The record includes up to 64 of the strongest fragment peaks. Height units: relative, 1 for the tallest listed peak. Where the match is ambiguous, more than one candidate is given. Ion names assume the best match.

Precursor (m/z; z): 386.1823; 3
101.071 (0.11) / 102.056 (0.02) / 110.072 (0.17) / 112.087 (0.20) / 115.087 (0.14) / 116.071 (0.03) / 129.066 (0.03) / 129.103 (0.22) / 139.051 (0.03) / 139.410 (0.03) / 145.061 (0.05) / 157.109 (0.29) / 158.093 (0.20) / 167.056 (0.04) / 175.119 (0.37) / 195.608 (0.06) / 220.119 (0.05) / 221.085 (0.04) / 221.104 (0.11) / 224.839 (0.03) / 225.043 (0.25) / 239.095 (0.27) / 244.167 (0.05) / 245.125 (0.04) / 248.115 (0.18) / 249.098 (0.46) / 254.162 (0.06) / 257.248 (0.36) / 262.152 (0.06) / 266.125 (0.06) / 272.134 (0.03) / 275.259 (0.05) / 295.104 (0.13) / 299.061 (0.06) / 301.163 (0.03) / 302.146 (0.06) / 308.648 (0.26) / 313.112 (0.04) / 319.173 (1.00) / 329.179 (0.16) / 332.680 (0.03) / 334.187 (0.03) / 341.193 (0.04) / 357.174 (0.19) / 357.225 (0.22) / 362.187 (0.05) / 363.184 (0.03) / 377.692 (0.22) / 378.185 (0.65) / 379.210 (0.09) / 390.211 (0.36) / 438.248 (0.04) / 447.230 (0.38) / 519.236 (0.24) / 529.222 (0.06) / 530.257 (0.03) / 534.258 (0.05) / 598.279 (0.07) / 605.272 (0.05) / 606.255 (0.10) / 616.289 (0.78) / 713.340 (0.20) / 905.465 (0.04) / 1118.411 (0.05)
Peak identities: 101.071: a1+, 102.056: E immonium, 110.072: H immonium, 112.087: R-NH3 immonium, 157.109: y1-H2O+, 158.093: y1-NH3+, 175.119: y1+, 195.608: y4++, 245.125: y2-NH3+, 248.115: b2-H2O+, 249.098: b2-NH3+, 262.152: y2+, 266.125: b2+, 301.163: y3-H2O+, 302.146: y3-NH3+, 319.173: y3+, 362.187: b3-NH3+, 379.210: b3+, 390.211: y4+, 447.230: y5+, 534.258: y6+, 605.272: b5-H2O+, 606.255: b5-NH3+
Leading candidate: QHIEDSGAGSR
Match confidence: almost certain
Modifications: none; Monoisotopic mass: 1155.5269 Da; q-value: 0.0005; From protein: Dynein-1, subspecies f (Dhc98D, Q9VAV5); Protein positions: 719-729; Observed mass: 1155.525 Da; Residues whose order the peaks leave open: Q1-H2, E4-D5

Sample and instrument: Organism: Drosophila melanogaster. The sample: strain: w1118; material: sperm from seminal vesicles; time: 7 days old; medium: cornmeal medium. Enzyme used for proteolysis: trypsin. MS/MS acquired on Q Exactive.